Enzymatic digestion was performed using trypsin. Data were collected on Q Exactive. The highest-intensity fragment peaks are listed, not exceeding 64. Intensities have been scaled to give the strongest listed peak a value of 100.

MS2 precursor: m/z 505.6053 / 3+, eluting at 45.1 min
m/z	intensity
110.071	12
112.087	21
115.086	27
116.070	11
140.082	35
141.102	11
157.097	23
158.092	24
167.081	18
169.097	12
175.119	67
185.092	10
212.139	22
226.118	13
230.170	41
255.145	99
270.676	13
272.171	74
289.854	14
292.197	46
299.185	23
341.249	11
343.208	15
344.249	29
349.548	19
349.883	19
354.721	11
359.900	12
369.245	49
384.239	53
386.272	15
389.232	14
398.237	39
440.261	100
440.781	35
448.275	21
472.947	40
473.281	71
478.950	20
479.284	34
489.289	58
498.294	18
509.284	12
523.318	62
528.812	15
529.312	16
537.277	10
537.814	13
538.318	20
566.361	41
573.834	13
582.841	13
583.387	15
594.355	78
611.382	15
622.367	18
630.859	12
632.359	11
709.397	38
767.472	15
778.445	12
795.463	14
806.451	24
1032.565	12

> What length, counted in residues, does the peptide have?
A total of 12 residues.

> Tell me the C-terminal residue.
That is arginine (R).

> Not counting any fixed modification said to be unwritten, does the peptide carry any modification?
Yes, list a TMT 6/10/11-plex tag on the N-terminus and phosphorylation on S8.

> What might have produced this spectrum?
(tmt)-RPGAPSLS(ph)PAPR [0.99]

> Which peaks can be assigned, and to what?
  440.26 y4+
  255.15 y2-NH3+
  594.36 b4-NH3+
  272.17 y2+
  175.12 y1+
  523.32 b3-NH3+
  489.29 b8-H3PO4++
  230.17 intact tag
  472.95 prec-H3PO4+++
  398.24 b6++
  709.40 y7-H3PO4+
  806.45 y8-H3PO4+
  158.09 y1-NH3+
  157.10 internal-PS-CO
  112.09 Imm-R-NH3
  622.37 y6-H3PO4+
  167.08 internal-PS-H2O
  343.21 y3+
  583.39 a4+
  767.47 a6+
  611.38 b4+
  386.27 b1+
  389.23 b6-H2O++
  795.46 b6+
  537.81 b9-H3PO4++
  226.12 internal-PGA
  270.68 b3++
  509.28 y5-H3PO4+
  778.45 b6-NH3+
  169.10 internal-AP
  354.72 b5++
  141.10 internal-AP-CO
  185.09 internal-PS

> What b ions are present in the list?
b1, b3, b4, b5 and b6.

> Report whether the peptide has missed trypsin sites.
Missed sites: 0.

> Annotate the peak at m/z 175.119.
The peak at m/z 175.119 is assigned to y1+, which represents the last residue (R), charge 1+.

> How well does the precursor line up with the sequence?
Theoretical m/z = 505.6062, thus error = -1.9 ppm.